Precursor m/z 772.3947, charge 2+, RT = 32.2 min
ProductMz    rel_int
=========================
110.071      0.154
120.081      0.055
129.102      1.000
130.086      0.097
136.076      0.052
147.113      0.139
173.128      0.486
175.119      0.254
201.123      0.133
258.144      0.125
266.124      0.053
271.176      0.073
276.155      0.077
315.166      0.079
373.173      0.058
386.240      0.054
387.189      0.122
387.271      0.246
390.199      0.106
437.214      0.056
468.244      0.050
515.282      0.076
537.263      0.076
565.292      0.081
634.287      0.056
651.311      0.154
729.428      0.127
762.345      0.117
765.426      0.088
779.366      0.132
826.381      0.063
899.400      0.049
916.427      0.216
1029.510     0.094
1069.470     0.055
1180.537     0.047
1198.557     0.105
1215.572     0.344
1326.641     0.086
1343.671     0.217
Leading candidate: SLKGELHQNFNEK (0.99)
Mass error: -2.7 ppm; Intensity explained: 79%; Cleavages seen: 11 of 12; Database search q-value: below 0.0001
What each peak is:
- 110.071: H immonium
- 120.081: F immonium
- 129.102: y1-H2O
- 130.086: y1-NH3
- 147.113: y1
- 173.128: a2
- 201.123: b2
- 258.144: y2-H2O
- 266.124: internal HQ
- 276.155: y2
- 315.166: internal KGE
- 373.173: y3-NH3
- 386.240: b4
- 390.199: y3
- 437.214: internal GELH
- 515.282: b5
- 537.263: y4
- 634.287: y5-NH3
- 651.311: y5
- 762.345: y6-NH3
- 765.426: b7
- 779.366: y6
- 899.400: y7-NH3
- 916.427: y7
- 1029.510: y8
- 1198.557: y10-NH3
- 1215.572: y10
- 1326.641: y11-NH3
- 1343.671: y11

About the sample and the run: Material from Schistosoma mansoni was analysed. For digestion, trypsin was used.